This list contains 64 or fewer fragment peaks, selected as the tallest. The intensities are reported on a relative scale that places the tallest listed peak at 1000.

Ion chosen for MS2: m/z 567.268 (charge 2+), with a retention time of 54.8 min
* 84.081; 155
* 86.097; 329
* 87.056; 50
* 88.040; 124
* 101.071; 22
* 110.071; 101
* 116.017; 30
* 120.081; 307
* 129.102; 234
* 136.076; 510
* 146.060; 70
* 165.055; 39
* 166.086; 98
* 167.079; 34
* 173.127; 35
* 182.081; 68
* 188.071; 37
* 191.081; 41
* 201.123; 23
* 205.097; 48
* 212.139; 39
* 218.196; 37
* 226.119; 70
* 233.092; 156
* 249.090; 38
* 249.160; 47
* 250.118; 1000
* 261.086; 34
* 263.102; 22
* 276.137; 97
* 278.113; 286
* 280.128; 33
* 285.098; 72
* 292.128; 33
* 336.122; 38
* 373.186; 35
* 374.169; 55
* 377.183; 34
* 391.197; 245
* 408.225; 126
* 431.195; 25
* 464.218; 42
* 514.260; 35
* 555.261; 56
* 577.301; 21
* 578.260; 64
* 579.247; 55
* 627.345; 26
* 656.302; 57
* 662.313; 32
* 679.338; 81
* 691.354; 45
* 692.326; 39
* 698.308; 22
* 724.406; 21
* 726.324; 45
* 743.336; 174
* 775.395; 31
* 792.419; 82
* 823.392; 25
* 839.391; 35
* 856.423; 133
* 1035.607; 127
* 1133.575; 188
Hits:
- NYLSTM(ox)KNF (confident, 99%)
Backbone bonds with an ion: 7 of 8
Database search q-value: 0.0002
Taxon: Homo sapiens
Residues the ladder does not order: N1-Y2
Matched peaks:
* 84.081; 155 "imm K-NH3"
* 86.097; 329 "imm L/I"
* 87.056; 50 "a1"
* 88.040; 124 "?"
* 101.071; 22 "?"
* 110.071; 101 "?"
* 116.017; 30 "?"
* 120.081; 307 "imm F"
* 129.102; 234 "?"
* 136.076; 510 "imm Y"
* 146.060; 70 "?"
* 165.055; 39 "?"
* 166.086; 98 "y1"
* 167.079; 34 "?"
* 173.127; 35 "int LS-CO"
* 182.081; 68 "?"
* 188.071; 37 "?"
* 191.081; 41 "?"
* 201.123; 23 "int LS"
* 205.097; 48 "?"
* 212.139; 39 "?"
* 218.196; 37 "?"
* 226.119; 70 "?"
* 233.092; 156 "?"
* 249.090; 38 "int TM(ox)"
* 249.160; 47 "?"
* 250.118; 1000 "a2"
* 261.086; 34 "b2-NH3"
* 263.102; 22 "y2-NH3"
* 276.137; 97 "int M(ox)K"
* 278.113; 286 "b2"
* 280.128; 33 "y2"
* 285.098; 72 "?"
* 292.128; 33 "?"
* 336.122; 38 "int STM(ox)"
* 373.186; 35 "b3-H2O"
* 374.169; 55 "b3-NH3"
* 377.183; 34 "int TM(ox)K"
* 391.197; 245 "b3"
* 408.225; 126 "y3"
* 431.195; 25 "?"
* 464.218; 42 "int STM(ox)K"
* 514.260; 35 "?"
* 555.261; 56 "y4"
* 577.301; 21 "?"
* 578.260; 64 "?"
* 579.247; 55 "?"
* 627.345; 26 "?"
* 656.302; 57 "y5"
* 662.313; 32 "b6-CH4SO"
* 679.338; 81 "y6-CH4SO"
* 691.354; 45 "?"
* 692.326; 39 "?"
* 698.308; 22 "?"
* 724.406; 21 "?"
* 726.324; 45 "b6"
* 743.336; 174 "y6"
* 775.395; 31 "?"
* 792.419; 82 "y7-CH4SO"
* 823.392; 25 "?"
* 839.391; 35 "y7-NH3"
* 856.423; 133 "y7"
* 1035.607; 127 "?"
* 1133.575; 188 "?"

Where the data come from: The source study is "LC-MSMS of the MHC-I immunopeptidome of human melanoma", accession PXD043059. Biological source: Homo sapiens. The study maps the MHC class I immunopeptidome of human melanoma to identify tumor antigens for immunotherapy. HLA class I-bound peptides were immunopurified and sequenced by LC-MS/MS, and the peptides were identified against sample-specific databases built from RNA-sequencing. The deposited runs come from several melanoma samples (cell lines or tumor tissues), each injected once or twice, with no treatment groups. The sample: extract: MHC class I immunoprecipitated peptides. The experiment did not involve protease digestion of the sample. Spectrometer: orbitrap.